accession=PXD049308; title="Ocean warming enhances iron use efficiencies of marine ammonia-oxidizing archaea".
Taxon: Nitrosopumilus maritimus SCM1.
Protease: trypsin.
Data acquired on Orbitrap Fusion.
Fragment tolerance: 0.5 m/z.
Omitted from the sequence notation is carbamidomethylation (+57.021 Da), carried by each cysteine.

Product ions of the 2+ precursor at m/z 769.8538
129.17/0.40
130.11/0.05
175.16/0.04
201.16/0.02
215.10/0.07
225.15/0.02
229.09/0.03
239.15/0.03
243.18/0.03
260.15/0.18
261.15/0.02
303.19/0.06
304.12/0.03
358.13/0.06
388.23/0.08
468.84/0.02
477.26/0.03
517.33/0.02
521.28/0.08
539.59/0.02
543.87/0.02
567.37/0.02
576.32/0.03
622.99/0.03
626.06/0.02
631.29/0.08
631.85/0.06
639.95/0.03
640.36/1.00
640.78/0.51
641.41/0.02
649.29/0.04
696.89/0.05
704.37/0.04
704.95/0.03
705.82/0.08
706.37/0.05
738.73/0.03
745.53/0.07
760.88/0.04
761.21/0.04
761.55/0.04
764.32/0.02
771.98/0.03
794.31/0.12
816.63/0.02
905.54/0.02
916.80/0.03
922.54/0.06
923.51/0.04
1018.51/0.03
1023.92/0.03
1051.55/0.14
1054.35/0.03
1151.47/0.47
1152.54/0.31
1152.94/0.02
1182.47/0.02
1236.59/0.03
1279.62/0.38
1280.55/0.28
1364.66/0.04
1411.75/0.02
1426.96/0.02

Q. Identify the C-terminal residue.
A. Lysine [K].

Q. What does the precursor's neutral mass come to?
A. 1537.693 Da = 2 × (m/z − 1.00728).

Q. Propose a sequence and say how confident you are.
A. MKPMEGTDSSGDRK [0.99]

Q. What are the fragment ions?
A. 129.17 -> y1-H2O, 243.18 -> b2-NH3, 260.15 -> b2, 303.19 -> y2, 388.23 -> b7^2, 631.29 -> y6-H2O or y12-H2O^2, 640.36 -> y12^2, 649.29 -> y6, 704.37 -> y13^2, 760.88 -> precursor-H2O^2, 764.32 -> y7, 905.54 -> y9-NH3, 922.54 -> y9, 923.51 -> y9 13C, 1051.55 -> y10, 1182.47 -> y11, 1236.59 -> b12, 1279.62 -> y12, 1280.55 -> y12 13C, 1364.66 -> a13

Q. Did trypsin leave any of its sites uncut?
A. 1, on the C-terminal side of R13.